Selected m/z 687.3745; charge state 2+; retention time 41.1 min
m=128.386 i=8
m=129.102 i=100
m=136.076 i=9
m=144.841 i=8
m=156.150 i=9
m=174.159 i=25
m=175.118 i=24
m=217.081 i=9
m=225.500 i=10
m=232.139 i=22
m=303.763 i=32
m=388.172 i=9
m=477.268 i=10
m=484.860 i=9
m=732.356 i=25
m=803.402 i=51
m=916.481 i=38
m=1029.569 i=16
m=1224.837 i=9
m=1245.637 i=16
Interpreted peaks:
y1 175.118
internal SE 217.081
y2 232.139
y7 732.356
y8 803.402
y9 916.481
y10 1029.569
y12 1245.637
Proposed sequence: KSELLAGLNSEGR
Estimated confidence: 99%
Chemical formula: C57H100N18O21; Precursor mass error: +2.5 ppm; Source protein: Gasp, isoform A (Gasp, Q9VNL0); Residues: 232-244; Species: Drosophila melanogaster

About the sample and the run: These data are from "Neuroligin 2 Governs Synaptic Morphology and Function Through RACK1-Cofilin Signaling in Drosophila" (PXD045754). Origin (species): Drosophila melanogaster. Recorded for this sample: extract: affinity pull-down. For digestion, trypsin was used. MS2 spectra: HCD, acquired on Q Exactive.